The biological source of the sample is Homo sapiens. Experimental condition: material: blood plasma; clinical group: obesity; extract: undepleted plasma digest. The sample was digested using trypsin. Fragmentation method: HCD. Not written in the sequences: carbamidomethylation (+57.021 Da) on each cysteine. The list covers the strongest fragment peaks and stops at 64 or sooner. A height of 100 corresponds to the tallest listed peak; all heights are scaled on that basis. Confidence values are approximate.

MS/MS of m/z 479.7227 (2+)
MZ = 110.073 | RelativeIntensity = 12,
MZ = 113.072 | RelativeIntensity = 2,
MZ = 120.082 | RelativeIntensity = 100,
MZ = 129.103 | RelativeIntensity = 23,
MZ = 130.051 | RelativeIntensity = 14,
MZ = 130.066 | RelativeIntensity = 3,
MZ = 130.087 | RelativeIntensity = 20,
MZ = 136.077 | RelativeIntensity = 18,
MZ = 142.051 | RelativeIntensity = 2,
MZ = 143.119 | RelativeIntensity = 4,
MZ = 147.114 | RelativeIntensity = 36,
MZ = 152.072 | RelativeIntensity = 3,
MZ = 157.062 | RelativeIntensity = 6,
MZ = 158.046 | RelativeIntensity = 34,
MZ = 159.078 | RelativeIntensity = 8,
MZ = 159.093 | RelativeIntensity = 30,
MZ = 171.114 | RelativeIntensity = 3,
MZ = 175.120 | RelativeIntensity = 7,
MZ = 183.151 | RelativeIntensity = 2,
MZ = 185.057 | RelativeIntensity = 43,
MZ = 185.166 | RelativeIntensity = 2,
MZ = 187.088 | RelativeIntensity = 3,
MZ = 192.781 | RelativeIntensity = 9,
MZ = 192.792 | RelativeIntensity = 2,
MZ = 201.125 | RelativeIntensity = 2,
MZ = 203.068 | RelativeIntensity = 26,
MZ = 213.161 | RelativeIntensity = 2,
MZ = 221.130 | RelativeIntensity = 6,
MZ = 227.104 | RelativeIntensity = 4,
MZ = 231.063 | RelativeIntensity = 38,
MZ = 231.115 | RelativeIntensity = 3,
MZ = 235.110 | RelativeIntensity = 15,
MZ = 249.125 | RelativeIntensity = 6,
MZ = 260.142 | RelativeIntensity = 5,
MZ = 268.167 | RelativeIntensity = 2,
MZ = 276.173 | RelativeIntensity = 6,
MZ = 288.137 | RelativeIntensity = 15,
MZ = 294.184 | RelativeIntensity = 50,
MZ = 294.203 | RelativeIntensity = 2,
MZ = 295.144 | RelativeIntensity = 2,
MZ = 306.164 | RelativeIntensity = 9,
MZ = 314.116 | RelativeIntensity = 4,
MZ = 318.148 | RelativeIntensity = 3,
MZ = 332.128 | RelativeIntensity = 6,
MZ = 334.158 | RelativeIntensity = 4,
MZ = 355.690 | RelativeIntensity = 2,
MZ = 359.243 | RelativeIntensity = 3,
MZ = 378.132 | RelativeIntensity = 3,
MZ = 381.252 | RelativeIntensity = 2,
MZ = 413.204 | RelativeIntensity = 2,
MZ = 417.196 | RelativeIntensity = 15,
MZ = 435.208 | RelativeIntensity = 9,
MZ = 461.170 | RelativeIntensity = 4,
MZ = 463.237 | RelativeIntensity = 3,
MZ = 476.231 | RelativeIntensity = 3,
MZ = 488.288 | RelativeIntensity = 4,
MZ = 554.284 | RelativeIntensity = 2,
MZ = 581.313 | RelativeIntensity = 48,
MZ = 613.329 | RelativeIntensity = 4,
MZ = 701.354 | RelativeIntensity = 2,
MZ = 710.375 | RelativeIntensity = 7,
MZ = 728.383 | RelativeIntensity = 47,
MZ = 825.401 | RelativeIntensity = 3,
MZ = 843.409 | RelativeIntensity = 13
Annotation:
- imm. F, 120.082
- y1-H2O, 129.103
- y1-NH3, 130.087
- y1, 147.114
- imm. W, 159.093
- a2, 203.068
- internal FT-CO, 221.130
- b2, 231.063
- internal FT-H2O, 231.115
- internal FT, 249.125
- internal TW-CO, 260.142
- y2-H2O, 276.173
- internal TW, 288.137
- y2, 294.184
- internal WF-CO, 306.164
- internal WF, 334.158
- y5-H2O(2+), 355.690
- b3, 378.132
- y6-H2O(2+), 413.204
- internal FTW-H2O, 417.196
- internal FTW, 435.208
- b4-H2O, 461.170
- y3-NH3, 463.237
- y4, 581.313
- y5-H2O, 710.375
- y5, 728.383
- y6-H2O, 825.401
- y6, 843.409
Candidate sequences:
- N[Deamidated]DFTWFK (0.99)
Molecular formula: C47H59N9O13; Explained intensity: 69%; From protein: Complement factor H (CFH, P08603); Neutral mass: 957.431 Da; Residues the ladder does not order: T4-W5